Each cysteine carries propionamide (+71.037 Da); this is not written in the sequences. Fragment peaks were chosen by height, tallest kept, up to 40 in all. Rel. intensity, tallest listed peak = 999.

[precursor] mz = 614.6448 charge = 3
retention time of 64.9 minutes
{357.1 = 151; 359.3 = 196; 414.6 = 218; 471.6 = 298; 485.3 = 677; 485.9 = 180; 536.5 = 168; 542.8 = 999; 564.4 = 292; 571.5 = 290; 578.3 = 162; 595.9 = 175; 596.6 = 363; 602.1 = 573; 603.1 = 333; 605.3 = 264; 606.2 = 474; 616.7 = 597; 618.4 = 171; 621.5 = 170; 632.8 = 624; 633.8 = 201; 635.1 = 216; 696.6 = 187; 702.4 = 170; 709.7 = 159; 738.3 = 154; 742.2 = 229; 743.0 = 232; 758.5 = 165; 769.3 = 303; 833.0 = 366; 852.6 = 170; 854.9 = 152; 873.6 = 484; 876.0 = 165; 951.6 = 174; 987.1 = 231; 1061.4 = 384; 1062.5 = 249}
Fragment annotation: y3+ 359.3; y7+ 758.5; y8+ 873.6; y12++ 696.6; b8++ 485.3; b9++ 542.8; b10++ 571.5; b8-H2O+ 951.6
Rank 1: AHNKEEFIDGVNEALR
Est. probability: 0.90
Competing matches: none
Theoretical neutral mass: 1840.9068 Da | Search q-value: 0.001 | Source protein: D-alanine--D-alanine ligase (ddl, A0A4P9CAF5) | Protein positions: 348-363 | Taxon: Eubacterium maltosivorans | Observed mass: 1840.913 Da

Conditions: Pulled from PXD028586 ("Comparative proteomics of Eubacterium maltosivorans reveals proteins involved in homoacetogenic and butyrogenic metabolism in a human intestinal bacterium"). Species sampled: Eubacterium maltosivorans. Eubacterium maltosivorans, a human intestinal acetogen, was grown on lactate plus acetate, on H2/CO2, or on glucose to find proteins involved in lactate use and in the Wood-Ljungdahl pathway. Cell proteomes from each growth condition (three biological replicates each) were compared. The sample: material: cells; time: late exponential phase. Proteins were cut into peptides with trypsin. These are CID spectra acquired on LTQ Orbitrap. Low-resolution MS/MS; allow 0.5 m/z on fragment masses.